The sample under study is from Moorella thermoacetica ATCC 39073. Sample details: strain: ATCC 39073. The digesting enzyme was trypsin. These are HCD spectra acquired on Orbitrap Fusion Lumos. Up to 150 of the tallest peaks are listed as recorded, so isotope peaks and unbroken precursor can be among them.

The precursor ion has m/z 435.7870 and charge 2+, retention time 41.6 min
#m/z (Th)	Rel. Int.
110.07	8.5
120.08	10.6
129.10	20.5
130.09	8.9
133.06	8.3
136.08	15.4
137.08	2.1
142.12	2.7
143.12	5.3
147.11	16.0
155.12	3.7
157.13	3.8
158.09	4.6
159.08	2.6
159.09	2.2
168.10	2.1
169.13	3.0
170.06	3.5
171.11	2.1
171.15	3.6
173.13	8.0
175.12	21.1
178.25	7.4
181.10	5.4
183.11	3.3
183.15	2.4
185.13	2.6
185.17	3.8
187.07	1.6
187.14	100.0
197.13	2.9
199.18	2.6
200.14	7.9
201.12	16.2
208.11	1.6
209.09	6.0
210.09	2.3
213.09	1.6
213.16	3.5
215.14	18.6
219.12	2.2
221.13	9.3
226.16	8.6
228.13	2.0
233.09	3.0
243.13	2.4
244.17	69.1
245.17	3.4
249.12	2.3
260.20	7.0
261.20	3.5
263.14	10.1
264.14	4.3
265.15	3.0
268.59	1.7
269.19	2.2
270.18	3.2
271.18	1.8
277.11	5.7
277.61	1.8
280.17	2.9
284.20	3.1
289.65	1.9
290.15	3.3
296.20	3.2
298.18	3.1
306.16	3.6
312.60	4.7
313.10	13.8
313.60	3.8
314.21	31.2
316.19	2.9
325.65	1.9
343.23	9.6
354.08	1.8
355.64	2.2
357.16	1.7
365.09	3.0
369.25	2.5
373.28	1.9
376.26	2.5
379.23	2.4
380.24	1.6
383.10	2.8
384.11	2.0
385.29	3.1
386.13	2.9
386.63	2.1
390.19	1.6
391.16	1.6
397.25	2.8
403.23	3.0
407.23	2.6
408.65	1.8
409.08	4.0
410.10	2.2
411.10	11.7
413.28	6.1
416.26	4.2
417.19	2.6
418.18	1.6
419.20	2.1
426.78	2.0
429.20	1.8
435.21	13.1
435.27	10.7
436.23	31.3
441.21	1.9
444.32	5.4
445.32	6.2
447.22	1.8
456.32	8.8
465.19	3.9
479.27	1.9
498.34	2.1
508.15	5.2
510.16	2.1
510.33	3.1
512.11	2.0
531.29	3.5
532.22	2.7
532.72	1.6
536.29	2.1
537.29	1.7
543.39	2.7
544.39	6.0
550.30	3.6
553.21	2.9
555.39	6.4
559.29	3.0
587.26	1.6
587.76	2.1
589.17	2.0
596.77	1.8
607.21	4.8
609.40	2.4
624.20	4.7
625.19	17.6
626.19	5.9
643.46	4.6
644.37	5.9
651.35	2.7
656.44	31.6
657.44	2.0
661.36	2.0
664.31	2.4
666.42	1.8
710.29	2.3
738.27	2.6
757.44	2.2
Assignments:
187.14	a2
244.17	y2
656.44	y6
314.21	int(LTV)
129.10	y1-H2O
215.14	b2
147.11	y1
343.23	y3
130.09	y1-NH3
456.32	y4
226.16	y2-H2O
555.39	y5
413.28	int(TVIV)
245.17	y2 M+1
296.20	int(LTV-H2O)
510.33	b5-H2O
298.18	b3-H2O
197.13	b2-H2O
316.19	b3
397.25	b4-H2O
376.26	y7-H2O++
609.40	b6-H2O
426.78	precursor-H2O++
657.44	y6 M+1
Proposed sequence: TLTVIVPK (99%)
Elemental formula: C41H75N9O11 | Precursor mass error: +1.0 ppm | Precursor neutral mass: 869.559 Da | Peptide ends: one end was not made by the enzyme | Stretches of unproven order: T1-L2